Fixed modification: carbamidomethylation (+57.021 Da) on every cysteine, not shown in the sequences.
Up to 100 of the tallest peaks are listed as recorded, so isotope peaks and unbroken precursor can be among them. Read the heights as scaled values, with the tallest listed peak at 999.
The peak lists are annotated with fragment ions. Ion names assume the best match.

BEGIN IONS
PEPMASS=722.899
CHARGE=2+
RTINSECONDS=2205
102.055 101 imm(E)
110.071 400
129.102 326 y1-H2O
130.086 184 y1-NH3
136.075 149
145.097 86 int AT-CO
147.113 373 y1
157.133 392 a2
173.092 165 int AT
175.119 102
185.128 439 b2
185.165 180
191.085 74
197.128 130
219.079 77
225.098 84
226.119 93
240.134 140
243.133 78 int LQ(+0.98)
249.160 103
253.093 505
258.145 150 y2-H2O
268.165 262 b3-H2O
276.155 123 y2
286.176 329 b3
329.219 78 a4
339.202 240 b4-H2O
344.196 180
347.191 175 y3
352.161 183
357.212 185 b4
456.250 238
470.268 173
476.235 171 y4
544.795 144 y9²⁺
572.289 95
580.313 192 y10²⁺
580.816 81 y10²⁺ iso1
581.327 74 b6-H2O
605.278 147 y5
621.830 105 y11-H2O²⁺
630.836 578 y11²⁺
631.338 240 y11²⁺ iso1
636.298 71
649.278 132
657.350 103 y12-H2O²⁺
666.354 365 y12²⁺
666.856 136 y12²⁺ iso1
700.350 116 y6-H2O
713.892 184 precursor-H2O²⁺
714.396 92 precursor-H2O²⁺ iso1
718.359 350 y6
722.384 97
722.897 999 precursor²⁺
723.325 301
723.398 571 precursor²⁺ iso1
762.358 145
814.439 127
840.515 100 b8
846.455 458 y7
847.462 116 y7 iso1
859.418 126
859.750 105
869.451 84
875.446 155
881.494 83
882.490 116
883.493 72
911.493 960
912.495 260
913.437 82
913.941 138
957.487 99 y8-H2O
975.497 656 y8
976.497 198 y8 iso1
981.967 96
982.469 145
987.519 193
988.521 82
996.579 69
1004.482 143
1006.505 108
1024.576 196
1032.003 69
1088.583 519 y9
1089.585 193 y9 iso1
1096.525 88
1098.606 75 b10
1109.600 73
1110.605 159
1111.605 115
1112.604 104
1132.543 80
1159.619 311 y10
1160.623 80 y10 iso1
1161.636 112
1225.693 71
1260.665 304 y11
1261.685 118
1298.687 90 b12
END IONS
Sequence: LATALQ(+0.98)KLEEAEK (very high)
Modifications: deamidation on Q6
Monoisotopic mass: 1443.7821 Da
Bond coverage: 12 of 12
Neutral mass: 1443.783 Da

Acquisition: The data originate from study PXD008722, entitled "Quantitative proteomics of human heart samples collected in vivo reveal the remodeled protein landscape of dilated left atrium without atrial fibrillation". In terms of species, the sample is from Homo sapiens. Sample details: material: right atrium biopsy; clinical group: mitral valve regurgitation; fraction: 10. Enzymatic digestion was performed using trypsin. Fragmentation by HCD; spectra measured on Q Exactive.